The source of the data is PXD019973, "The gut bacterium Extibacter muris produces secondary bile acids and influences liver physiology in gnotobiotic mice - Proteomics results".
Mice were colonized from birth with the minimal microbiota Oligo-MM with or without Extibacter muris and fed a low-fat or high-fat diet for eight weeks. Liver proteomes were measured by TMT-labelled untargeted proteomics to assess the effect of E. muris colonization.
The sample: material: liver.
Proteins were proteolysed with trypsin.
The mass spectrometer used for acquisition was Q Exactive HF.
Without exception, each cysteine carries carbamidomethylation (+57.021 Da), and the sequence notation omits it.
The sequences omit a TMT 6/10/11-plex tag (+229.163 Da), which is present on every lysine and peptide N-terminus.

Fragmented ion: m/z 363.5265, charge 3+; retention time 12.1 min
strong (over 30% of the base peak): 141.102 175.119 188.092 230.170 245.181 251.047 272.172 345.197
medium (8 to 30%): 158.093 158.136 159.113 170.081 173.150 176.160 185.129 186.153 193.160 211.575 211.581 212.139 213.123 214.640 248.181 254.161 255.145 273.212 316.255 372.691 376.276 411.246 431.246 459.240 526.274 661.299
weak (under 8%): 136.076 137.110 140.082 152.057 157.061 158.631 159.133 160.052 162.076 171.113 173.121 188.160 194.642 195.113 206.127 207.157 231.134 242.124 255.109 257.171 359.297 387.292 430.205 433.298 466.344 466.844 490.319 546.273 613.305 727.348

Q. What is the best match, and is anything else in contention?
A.
1. DNSDRPR [0.99]

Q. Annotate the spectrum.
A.
mz,ion
158.093,y1-NH3
175.119,y1
206.127,y3-NH3++
214.640,y3++
230.170,cleaved tag
254.161,y2-H2O
255.145,y2-NH3
272.172,y2
345.197,b1
372.691,y6++
411.246,y3-NH3
431.246,a2
459.240,b2
526.274,y4-NH3
546.273,b3
613.305,y5-NH3
661.299,b4
727.348,y6-NH3

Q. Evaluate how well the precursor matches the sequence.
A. With a calculated m/z of 363.5264, the error comes to +0.3 ppm.

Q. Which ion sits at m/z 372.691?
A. m/z 372.691 is y6++: the last 6 residues (NSDRPR), charge 2+.

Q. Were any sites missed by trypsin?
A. It has none.